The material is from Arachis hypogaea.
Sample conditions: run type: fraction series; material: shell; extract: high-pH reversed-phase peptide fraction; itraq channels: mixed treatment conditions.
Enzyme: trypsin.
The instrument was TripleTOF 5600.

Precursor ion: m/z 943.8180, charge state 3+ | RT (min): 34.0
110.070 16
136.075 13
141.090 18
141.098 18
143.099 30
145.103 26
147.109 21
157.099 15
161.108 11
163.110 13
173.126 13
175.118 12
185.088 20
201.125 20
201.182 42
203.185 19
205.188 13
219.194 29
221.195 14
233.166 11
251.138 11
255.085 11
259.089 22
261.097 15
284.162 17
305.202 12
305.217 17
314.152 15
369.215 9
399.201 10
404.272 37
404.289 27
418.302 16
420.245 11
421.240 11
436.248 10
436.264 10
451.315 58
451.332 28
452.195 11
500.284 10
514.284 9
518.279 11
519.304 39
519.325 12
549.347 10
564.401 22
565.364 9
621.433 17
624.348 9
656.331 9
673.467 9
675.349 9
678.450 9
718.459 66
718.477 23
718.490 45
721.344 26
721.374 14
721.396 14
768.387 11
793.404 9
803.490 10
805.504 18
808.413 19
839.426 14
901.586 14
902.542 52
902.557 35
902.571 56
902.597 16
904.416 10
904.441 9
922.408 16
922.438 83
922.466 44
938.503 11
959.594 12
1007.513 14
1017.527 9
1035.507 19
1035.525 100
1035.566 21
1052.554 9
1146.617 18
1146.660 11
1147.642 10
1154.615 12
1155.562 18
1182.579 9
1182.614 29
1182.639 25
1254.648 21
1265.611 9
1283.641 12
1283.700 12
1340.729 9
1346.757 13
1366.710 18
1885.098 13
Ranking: {"[iTRAQ8plex]-VDSN[Deamidated]SNLFTTVTVDEPSPGLK[iTRAQ8plex]": 0.85, "[iTRAQ8plex]-VDSNSN[Deamidated]LFTTVTVDEPSPGLK[iTRAQ8plex]": 0.15}
Modified residues: an iTRAQ 8-plex tag on the N-terminus, deamidation on N4 and an iTRAQ 8-plex tag on K21; Elemental formula: C110[13C]14H201N29[15N]2O43; Monoisotopic mass: 2828.4905 Da; Error: -20.6 ppm; Backbone bonds with an ion: 16 of 20; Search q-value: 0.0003; Species: Arachis hypogaea; Measured neutral mass: 2828.432 Da; Order not shown by the fragments: S3-N4, T10-V11, T12-V13, D14-E15
Assigned peaks for the first candidate: b7 1035.53, b6 922.44, y1 451.32, b2 519.30, y6 902.56, b1 404.29, y4 718.48, y2 564.40, b5 808.41, y5 805.50, y8 1146.62, y3 621.43, b4 721.37, y10 1346.76, b9 1283.64, b6-18 904.44, b7-18 1017.53, b8 1182.58, b9-18 1265.61